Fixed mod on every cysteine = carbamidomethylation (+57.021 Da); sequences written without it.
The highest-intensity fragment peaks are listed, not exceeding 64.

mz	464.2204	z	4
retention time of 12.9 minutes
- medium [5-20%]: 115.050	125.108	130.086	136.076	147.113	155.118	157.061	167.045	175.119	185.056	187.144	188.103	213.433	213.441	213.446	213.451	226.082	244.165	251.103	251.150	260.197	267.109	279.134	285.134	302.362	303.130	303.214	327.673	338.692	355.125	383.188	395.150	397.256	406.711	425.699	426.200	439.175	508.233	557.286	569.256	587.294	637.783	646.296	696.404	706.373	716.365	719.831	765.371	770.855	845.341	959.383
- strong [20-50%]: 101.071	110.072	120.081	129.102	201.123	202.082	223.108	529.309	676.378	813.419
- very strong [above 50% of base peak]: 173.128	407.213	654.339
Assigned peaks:
- y1 +K, 147.113
- y2 +L, 260.197
- y3 +H, 397.256
- y4 +C, 557.286
- y5 +P, 654.339
- y5 2+, 327.673
- y10 2+, 646.296
- y11 2+ +F, 719.831
- b2 +LS, 201.123
- y1-H2O, 129.102
- y1-NH3, 130.086
- y6-NH3, 765.371
- y6-NH3 2+, 383.188
- y9-NH3 2+, 569.256
- y10-NH3 2+, 637.783
- a2, 173.128
- internal SNT, 303.130
- internal PCH, 395.150
- internal PCHL, 508.233
- immonium Q, 101.071
- immonium H, 110.072
- immonium F, 120.081
Best hit: LSNTFHEENQPCHLK
Estimated confidence: 99%
Precursor mass error: -0.1 ppm; Intensity explained: 46%; Backbone bonds with an ion: 8 of 14; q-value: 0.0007; Residues the ladder does not order: L1-S2, N3-T4, H6-Q10

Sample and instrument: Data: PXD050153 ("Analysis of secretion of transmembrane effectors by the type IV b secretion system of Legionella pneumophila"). The specimen is from Legionella pneumophila. Digestion protease: trypsin. Instrument: Q Exactive; fragmentation: HCD.